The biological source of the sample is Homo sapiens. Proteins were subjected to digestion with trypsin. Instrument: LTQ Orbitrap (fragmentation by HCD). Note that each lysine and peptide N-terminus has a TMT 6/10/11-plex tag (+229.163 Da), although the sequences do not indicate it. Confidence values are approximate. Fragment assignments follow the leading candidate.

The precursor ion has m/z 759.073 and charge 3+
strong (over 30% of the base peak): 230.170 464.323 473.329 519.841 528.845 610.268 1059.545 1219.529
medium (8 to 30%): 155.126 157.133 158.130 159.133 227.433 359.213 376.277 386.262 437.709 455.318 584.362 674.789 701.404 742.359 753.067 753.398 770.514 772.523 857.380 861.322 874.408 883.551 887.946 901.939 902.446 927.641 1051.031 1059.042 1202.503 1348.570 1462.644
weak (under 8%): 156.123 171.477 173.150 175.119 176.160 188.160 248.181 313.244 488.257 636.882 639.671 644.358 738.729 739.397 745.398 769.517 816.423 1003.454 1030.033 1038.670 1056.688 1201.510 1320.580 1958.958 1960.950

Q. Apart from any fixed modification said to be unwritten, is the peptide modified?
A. None.

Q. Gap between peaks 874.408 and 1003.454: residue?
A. A difference of 129.046 is observed; it matches glutamate (E), residue mass 129.043.

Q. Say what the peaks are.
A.
y1 +K: 376.277
y2 +P: 473.329
y4 +PK: 927.641
y4^2: 464.323
y5 +E: 1056.688
y5^2: 528.845
y7^2 +TD: 636.882
y8^2 +E: 701.404
y12^3: 639.671
b1 +E: 359.213
b2 +E: 488.257
b3 +R: 644.358
b5 +DD: 874.408
b5^2: 437.709
b6 +E: 1003.454
b8 +TD: 1219.529
b8^2: 610.268
b9 +E: 1348.570
b9^2: 674.789
b11^2 +PK: 901.939
y2-18: 455.318
y5-18: 1038.670
y5-18^2: 519.841
b4-17: 742.359
b5-17: 857.380
b8-18: 1201.510
b8-17: 1202.503
a9: 1320.580
prec-18^3: 753.067
prec-17^3: 753.398
EPK internal: 584.362
cleaved tag: 230.170
b11^2 isotope: 902.446

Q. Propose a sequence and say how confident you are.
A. EERDDETDEPKPK (prob. 0.99)